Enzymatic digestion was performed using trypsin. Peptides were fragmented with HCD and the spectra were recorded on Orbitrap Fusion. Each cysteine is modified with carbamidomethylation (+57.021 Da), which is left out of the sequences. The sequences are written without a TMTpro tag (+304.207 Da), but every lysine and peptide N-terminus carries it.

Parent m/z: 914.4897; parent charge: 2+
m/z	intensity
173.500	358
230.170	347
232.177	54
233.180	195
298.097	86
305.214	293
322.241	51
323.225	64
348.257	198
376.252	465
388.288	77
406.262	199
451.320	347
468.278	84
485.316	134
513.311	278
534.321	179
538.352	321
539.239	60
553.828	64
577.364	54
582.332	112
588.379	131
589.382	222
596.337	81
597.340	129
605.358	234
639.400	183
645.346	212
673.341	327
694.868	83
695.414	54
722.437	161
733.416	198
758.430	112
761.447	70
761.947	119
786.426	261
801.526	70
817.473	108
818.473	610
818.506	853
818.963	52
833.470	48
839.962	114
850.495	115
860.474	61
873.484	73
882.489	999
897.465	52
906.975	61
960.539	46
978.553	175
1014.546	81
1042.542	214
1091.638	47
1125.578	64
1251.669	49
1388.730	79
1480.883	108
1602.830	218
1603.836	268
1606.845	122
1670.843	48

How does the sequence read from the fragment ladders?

The 2+ precursor ion, m/z 914.4897, has neutral mass 1826.965 Da.

Reading from the C-terminal end, the y series starts at water plus a proton (19.018):
y1 451.320: +432.302 = K(+304.21)
y2 538.352: +87.032 = S
y3 639.400: +101.048 = T
From the last y ion to the intact peptide (MH+): 1188.57 = a gap, left open

b ions: N-terminus first, starting mass one proton (1.007):
b1 376.252: +375.245 = A with the terminal +304.21
b2 513.311: +137.059 = H
b3 673.341: +160.030 = C(+57.02)
b4 786.426: +113.085 = L/I
b6 1042.542: +256.116 = perhaps Q + Q

The complement of y 639.400 lies 147.04 from b 1042.542: M(+15.99)

Reading, N- to C-terminus: AHCL[256.116]M(+15.99)TSK (unresolved stretches are given as masses). Mass does not tell L from I, so L stands for either.

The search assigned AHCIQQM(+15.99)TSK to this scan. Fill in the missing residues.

The gap of 256.116 is QQ, calculated 256.117.
Peptide mass: 1826.963 Da (calculated).

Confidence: 99%
Interpreted peaks: y1 451.32; y2 538.35; y3 639.40; b1 376.25; b2 513.31; b3 673.34; b4 786.43; b6 1042.54; y4-CH4SO 722.44; y5-CH4SO 850.50; y6-CH4SO 978.55; y7-CH4SO 1091.64; y8-CH4SO 1251.67; y9-CH4SO 1388.73; b5-NH3 897.47; b7-CH4SO 1125.58; a1 348.26; a2 485.32; a3 645.35; a4 758.43; a6 1014.55; prec-CH4SO 2+ 882.49; int HCIQ 539.24; tag ion 305.21